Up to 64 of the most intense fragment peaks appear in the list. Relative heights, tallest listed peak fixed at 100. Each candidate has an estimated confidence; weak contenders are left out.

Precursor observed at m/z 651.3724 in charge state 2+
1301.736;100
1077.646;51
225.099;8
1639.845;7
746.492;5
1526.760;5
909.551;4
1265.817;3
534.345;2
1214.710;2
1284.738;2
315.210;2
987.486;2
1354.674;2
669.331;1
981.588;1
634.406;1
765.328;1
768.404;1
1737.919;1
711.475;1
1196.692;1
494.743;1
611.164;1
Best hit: SHPAYLVVFLR
Match probability: 99%
Modified residues: none
Formula: C63H96N16O14
Theoretical neutral mass: 1300.7292 Da
Error: +0.8 ppm
Cleavages seen: 6 of 10
Taxon: Mus musculus
Observed mass: 1300.730 Da
Matched peaks:
534.345 → y(4)+
746.492 → y(6)+ +LV
909.551 → y(7)+ +Y
1077.646 → y(9)+ +PA
1214.710 → y(10)+ +H
225.099 → b(2)+ +SH
669.331 → b(6)+
768.404 → b(7)+ +V
1301.736 → parent+

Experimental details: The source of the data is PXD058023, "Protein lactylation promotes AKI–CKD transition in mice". The sample was sourced from Mus musculus. Recorded for this sample: material: kidney. The protease used was trypsin. Instrument | timsTOF Pro. Note that fragments of known charge are reported as if singly charged.